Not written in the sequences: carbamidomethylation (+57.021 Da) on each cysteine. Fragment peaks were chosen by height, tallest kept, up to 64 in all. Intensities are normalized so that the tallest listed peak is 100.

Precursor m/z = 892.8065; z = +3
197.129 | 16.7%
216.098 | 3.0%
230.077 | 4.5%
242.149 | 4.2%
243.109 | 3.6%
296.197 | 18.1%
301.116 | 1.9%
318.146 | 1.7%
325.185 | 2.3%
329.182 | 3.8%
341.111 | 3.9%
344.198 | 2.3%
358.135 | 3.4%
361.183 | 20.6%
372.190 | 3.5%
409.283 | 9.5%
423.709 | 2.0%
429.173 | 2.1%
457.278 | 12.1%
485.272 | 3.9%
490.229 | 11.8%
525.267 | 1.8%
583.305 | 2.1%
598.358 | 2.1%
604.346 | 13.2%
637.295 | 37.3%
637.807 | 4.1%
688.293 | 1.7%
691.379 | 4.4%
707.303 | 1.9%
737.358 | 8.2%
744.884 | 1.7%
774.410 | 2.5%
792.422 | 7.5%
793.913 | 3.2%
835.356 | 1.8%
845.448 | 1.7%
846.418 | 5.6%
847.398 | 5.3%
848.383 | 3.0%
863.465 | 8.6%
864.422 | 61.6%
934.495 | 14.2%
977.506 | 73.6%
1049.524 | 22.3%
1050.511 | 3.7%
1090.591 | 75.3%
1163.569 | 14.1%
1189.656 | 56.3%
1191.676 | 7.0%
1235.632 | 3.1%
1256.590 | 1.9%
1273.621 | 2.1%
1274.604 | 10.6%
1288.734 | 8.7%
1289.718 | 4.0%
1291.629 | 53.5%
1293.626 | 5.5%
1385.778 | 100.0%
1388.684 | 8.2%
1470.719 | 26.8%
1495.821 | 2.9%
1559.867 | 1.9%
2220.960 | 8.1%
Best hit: KSQIFSTAADNQPVVLIQVFEGER (99%)
Formula: C119H190N32O38
Precursor error: +2.2 ppm
Backbone bonds with an ion: 17 of 23
Measured neutral mass: 2675.398 Da
Stretches of unproven order: K1-I4, Q18-V19, G22-R24
Ion assignments: y(3) at 361.183, y(4) at 490.229, y(5) at 637.295, y(7) at 864.422, y(8) at 977.506, y(9) at 1090.591, y(10) at 1189.656, y(11) at 1288.734, y(12) at 1385.778, b(4) at 457.278, b(5) at 604.346, b(6) at 691.379, b(7) at 792.422, b(8) at 863.465, b(9) at 934.495, b(10) at 1049.524, b(10)²⁺ at 525.267, b(11) at 1163.569, b(12) at 1291.629, b(13) at 1388.684, b(15)²⁺ at 793.913, y(7)-H2O at 846.418, y(7)-NH3 at 847.398, y(7)-H2O²⁺ at 423.709, y(13)-H2O at 1495.821, b(7)-H2O at 774.410, b(8)-H2O at 845.448, b(12)-H2O at 1273.621, b(12)-NH3 at 1274.604, b(12)-NH3²⁺ at 637.807, b(14)-NH3 at 1470.719, internal-PV at 197.129, internal-SQ at 216.098, internal-DN at 230.077, internal-QI at 242.149, internal-NQ at 243.109, internal-PVV at 296.197, internal-ADN at 301.116, internal-QPV at 325.185, internal-SQI at 329.182, internal-DNQ at 358.135, internal-PVVL at 409.283, internal-ADNQ at 429.173

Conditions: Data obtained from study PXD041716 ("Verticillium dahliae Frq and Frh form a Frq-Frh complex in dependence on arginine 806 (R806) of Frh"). Source organism: Verticillium dahliae JR2. The sample: strain: JR2; material: mycelium; medium: simulated xylem medium; time: 2 days; extract: GFP pull-down eluate. Enzyme used for proteolysis: trypsin. The instrument was Q Exactive HF. Where isotope peaks gave a fragment's charge, it was converted to its singly charged m/z.